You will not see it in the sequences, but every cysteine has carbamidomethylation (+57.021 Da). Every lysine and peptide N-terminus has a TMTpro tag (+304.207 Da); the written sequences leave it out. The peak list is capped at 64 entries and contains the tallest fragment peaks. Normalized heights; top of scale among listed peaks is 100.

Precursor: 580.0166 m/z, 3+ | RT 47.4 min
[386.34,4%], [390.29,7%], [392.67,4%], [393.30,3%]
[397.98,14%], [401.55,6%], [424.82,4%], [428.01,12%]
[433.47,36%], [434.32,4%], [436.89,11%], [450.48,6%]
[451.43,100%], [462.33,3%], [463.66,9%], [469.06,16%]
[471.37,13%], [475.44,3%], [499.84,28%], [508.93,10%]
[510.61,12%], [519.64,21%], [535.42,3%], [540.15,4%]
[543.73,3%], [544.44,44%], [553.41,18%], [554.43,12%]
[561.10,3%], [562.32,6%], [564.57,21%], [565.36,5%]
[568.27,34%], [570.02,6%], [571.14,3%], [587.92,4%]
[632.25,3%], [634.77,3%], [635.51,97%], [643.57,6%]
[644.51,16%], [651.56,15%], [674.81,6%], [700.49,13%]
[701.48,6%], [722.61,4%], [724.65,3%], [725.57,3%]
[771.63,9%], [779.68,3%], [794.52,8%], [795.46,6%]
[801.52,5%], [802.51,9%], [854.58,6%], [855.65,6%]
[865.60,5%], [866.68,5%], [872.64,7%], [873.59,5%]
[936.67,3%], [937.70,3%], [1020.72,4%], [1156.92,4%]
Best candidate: QPLGATSGASLK, 99%
Elemental formula: C64[13C]14H134N16[15N]4O23
Precursor error: -0.1 ppm
Intensity explained: 62%
Taxon: Homo sapiens
Stretches of unproven order: Q1-L3
Ion assignments: 451.43 is y1 +K; 564.57 is y2 +L; 651.56 is y3 +S; 722.61 is y4 +A; 779.68 is y5 +G; 643.57 is b3 +QPL; 700.49 is b4 +G; 771.63 is b5 +A; 872.64 is b6 +T; 436.89 is b6 2+; 508.93 is b8 2+ +SG; 544.44 is b9 2+ +A; 587.92 is b10 2+ +S; 1020.72 is y8-H2O; 854.58 is b6-H2O; 855.65 is b6-NH3; 428.01 is b6-H2O 2+; 471.37 is b7-H2O 2+; 499.84 is b8-H2O 2+; 635.51 is b11-H2O 2+; 433.47 is b1 or y1-H2O; 644.51 is b11 2+ or y11-H2O 2+; 701.48 is b4 iso1

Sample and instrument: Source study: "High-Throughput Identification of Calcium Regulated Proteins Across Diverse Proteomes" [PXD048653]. The sample was taken from Homo sapiens. Conditions of this sample: strain: HEK293T; material: cell lysate, soluble fraction after heating; treatment: thermal gradient 42-62 °C (PISA). Protease for the digest: trypsin. Fragment spectra were generated by CID and measured on Orbitrap Eclipse. Fragment m/z values are accurate only to about 0.5.